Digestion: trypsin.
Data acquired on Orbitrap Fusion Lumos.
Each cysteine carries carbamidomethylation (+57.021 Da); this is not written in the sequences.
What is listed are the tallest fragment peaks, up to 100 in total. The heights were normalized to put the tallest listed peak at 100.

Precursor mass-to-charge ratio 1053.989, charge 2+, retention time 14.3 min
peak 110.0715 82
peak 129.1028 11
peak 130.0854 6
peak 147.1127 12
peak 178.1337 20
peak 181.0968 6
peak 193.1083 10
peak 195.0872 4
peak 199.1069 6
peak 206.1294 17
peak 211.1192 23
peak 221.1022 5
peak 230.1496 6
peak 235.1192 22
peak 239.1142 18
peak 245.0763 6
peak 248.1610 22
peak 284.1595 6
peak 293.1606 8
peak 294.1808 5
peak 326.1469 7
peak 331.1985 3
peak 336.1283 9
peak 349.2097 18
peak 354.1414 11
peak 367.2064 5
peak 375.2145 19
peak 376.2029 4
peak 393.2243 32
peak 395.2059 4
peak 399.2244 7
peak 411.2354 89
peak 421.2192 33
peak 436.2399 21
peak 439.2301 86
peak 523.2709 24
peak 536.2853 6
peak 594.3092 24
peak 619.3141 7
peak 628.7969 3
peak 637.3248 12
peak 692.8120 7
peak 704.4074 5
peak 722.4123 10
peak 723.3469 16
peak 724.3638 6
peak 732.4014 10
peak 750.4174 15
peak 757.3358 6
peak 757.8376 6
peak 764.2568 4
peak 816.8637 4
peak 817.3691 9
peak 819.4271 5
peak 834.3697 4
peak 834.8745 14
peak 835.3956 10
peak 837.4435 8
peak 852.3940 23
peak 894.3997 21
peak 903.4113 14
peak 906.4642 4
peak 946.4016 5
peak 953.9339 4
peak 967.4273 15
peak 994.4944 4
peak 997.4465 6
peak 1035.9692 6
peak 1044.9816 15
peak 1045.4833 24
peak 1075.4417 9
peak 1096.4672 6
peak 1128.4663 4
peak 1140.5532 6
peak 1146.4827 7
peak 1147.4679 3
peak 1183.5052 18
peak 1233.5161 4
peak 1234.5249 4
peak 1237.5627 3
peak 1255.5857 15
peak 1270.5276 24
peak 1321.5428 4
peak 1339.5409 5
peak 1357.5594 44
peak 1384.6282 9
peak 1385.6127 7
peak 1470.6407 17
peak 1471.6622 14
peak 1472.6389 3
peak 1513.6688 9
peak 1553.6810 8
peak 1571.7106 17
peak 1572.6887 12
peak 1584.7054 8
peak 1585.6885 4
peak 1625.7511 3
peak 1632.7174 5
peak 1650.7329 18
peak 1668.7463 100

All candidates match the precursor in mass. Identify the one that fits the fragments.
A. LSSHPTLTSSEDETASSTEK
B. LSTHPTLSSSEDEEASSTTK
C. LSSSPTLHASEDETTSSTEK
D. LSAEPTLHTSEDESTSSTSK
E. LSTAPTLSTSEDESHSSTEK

B: LSTHPTLSSSEDEEASSTTK. Per candidate, the matched b and y ions number 15 for A, 32 for B, 3 for C, 3 for D and 4 for E.

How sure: 99%
Interpreted peaks: 147.11 y1, 248.16 y2, 349.21 y3, 436.24 y4, 523.27 y5, 594.31 y6, 723.35 y7, 852.39 y8, 967.43 y9, 1096.47 y10, 1183.51 y11, 1270.53 y12, 1357.56 y13, 1470.64 y14, 1571.71 y15, 1668.75 y16, 834.87 y16^2+, 903.41 y17^2+, 953.93 y18^2+, 997.45 y19^2+, 439.23 b4, 536.29 b5, 637.32 b6, 750.42 b7, 837.44 b8, 1140.55 b11, 1255.59 b12, 1384.63 b13, 692.81 b13^2+, 1513.67 b14, 757.34 b14^2+, 1584.71 b15, 129.10 y1-H2O, 130.09 y1-NH3, 230.15 y2-H2O, 331.20 y3-H2O, 834.37 y8-H2O, 1339.54 y13-H2O, 1553.68 y15-H2O, 1650.73 y16-H2O, 894.40 y17-H2O^2+, 284.16 b3-H2O, 421.22 b4-H2O, 619.31 b6-H2O, 732.40 b7-H2O, 819.43 b8-H2O, 906.46 b9-H2O, 1237.56 b12-H2O, 411.24 a4, 1044.98 p-H2O^2+, 1045.48 p-NH3^2+, 181.10 int(PT-H2O), 199.11 int(PT), 211.12 int(TH-CO), 221.10 int(TH-H2O), 235.12 int(HP), 239.11 int(TH), 245.08 int(ED), 326.15 int(STH), 399.22 int(PTLS), 110.07 immonium H, 757.84 b14^2+ iso1